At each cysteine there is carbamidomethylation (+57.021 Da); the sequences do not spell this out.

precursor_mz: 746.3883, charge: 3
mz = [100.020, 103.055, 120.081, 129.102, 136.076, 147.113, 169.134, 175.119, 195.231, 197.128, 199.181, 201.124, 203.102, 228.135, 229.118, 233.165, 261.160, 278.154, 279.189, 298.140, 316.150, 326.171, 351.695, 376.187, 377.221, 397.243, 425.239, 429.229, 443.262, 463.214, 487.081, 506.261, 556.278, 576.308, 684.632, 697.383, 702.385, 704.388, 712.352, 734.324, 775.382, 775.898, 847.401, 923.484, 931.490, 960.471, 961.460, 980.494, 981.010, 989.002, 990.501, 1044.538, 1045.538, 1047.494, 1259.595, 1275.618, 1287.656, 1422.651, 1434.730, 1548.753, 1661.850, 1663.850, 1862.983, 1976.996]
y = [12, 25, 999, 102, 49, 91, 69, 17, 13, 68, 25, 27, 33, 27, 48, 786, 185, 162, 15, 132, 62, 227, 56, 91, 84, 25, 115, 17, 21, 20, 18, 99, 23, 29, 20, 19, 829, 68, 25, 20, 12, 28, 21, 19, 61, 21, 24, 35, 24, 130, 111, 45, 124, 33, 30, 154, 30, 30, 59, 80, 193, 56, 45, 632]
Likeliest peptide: FLDSLLNFDKDNIPVEVMK [confident, 99%]
PTMs: none
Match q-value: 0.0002
Organism: Drosophila melanogaster
Residues the ladder does not order: D9-K10, D11-I13, P14-V15
Peaks accounted for: 147.113: y1, 278.154: y2, 377.221: y3, 506.261: y4, 702.385: y6, 351.695: y6²⁺, 1044.538: y9, 1287.656: y11, 1434.730: y12, 1548.753: y13, 1661.850: y14, 931.490: y16²⁺, 1976.996: y17, 989.002: y17²⁺, 1045.538: y18²⁺, 261.160: b2, 376.187: b3, 463.214: b4, 576.308: b5, 980.494: b17²⁺, 129.102: y1-H2O, 233.165: a2, 169.134: internal PV-CO, 197.128: internal PV, 201.124: internal SL, 228.135: internal LN, 229.118: internal LD, 298.140: internal LDS-H2O, 316.150: internal LDS, 326.171: internal PVE, 425.239: internal PVEV, 556.278: internal PVEVM, 120.081: immonium F

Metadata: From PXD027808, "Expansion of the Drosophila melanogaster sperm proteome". Sample origin: Drosophila melanogaster. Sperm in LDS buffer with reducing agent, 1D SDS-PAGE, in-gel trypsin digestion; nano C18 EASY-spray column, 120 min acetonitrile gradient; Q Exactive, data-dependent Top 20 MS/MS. Conditions of this sample: strain: w1118; material: sperm from seminal vesicles; time: 7 days old; medium: cornmeal medium. Proteins were cut into peptides with trypsin. MS/MS acquired on Q Exactive.